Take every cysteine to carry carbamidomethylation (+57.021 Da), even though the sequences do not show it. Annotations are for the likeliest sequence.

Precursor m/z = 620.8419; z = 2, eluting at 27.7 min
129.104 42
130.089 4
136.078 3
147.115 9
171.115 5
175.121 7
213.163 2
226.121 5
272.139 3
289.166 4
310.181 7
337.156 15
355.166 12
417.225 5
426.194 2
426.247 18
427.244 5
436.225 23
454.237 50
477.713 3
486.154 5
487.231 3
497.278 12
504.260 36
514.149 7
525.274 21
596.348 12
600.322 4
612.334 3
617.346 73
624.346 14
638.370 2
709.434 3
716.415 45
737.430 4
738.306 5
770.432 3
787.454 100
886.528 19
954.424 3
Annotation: 175.121 y1 +R, 289.166 y2 +N, 417.225 y3 +Q, 504.260 y4 +S, 617.346 y5 +L, 716.415 y6 +V, 787.454 y7 +A, 886.528 y8 +V, 355.166 b3 +(-17.03)-QDK, 454.237 b4 +V, 525.274 b5 +A, 624.346 b6 +V, 737.430 b7 +L, 272.139 y2-NH3, 487.231 y4-NH3, 600.322 y5-NH3, 770.432 y7-NH3, 337.156 b3-H2O, 436.225 b4-H2O, 497.278 a5, 596.348 a6, 709.434 a7, 612.334 p-NH3++, 171.115 internal-VA, 213.163 internal-VL
Leading candidate: (-17.03)-QDKVAVLSQNR (confidence 0.99)
Mods: cyclisation to pyroglutamate on the N-terminus; Theoretical neutral mass: 1239.6571 Da; Precursor mass error: +9.7 ppm; Backbone bonds with an ion: 8 of 10; Protein's organism: Homo sapiens; Residues the ladder does not order: Q1-K3

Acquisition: In terms of species, the sample is from Homo sapiens. Fragmentation mode: HCD.